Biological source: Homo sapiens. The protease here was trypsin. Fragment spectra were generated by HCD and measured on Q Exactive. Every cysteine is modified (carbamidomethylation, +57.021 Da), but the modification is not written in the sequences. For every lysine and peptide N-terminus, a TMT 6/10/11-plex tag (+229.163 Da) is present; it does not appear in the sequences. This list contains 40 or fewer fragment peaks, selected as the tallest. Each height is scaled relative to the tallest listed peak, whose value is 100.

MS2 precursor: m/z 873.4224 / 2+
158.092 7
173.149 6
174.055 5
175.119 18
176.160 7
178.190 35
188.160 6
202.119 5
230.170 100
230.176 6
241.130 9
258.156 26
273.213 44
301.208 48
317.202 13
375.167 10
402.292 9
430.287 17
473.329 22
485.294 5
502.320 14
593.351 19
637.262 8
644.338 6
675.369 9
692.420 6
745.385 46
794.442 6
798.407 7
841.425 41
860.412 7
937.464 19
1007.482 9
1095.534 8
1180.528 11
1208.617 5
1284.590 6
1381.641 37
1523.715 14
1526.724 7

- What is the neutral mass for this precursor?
  By the relation M = (m/z − 1.00728) × 2, M is 1744.830 Da.

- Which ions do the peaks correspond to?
  y1 +R 175.119
b1 +A 301.208
b3 +PS 485.294
b4 +W(kyn) 675.369
b6 +FD 937.464
b8 +TG 1095.534
b9 +L 1208.617
y1-NH3 158.092
y2-CH4SO 258.156
y6-CH4SO 644.338
y7-CH4SO 745.385
y8-CH4SO 860.412
y9-CH4SO 1007.482
y11-CH4SO 1284.590
y12-CH4SO 1381.641
a1 273.213
precursor-CH4SO++ 841.425
int(PSW(kyn)) 375.167
int(PSW(kyn)FD) 637.262
tag ion 230.170

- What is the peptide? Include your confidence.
  APSW(kyn)FDTGLSEM(ox)R
Match probability: 90%

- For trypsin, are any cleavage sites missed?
  Missed cleavages: none.

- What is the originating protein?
  Alpha-crystallin B chain (CRYAB, P02511), residues 57 to 69.

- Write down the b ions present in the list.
  b1, b3, b4, b6, b8 and b9.

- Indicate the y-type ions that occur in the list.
  y1.